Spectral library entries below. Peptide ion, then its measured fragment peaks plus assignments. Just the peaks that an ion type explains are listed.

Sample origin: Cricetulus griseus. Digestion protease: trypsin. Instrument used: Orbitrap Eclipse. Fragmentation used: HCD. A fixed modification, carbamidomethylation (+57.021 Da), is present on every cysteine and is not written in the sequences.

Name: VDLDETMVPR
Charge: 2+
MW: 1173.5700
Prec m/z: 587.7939
"m/z (Th)","height","annotation"
"175.12","1418","y1"
"187.11","4180","a2"
"215.10","4978","b2"
"255.15","589","y2-NH3"
"272.17","5523","y2"
"328.19","1104","b3"
"344.15","797","internal-DLD"
"371.24","1953","y3"
"443.21","768","b4"
"473.19","760","internal-DLDE"
"502.28","3351","y4"
"603.33","6917","y5"
"714.36","940","y6-H2O"
"732.37","6284","y6"
"829.39","1121","y7-H2O"
"847.40","10000","y7"
"960.48","6077","y8"
"1075.51","4303","y9"
$$$$
Certainty: 0.99

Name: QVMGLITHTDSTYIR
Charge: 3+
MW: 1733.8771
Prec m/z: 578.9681
"m/z (Th)","height","annotation"
"175.12","5317","y1"
"200.14","4426","a2"
"228.13","3534","b2"
"302.15","2260","internal-MGL"
"399.17","2387","b4-NH3"
"487.74","2372","y8-H2O++"
"496.74","3934","y8++"
"538.26","2122","y9-H2O++"
"547.27","4854","y9++"
"572.96","8104","p-H2O+++"
"573.30","10000","p-H2O+++ iso1"
"603.81","4202","y10++"
"639.35","2256","y5"
"679.86","2120","y12-H2O++"
"688.86","7971","y12++"
"745.38","3791","y13-H2O++"
"855.42","5235","y7"
"992.48","4060","y8"
"1093.53","3628","y9"
$$$$
Certainty: 0.99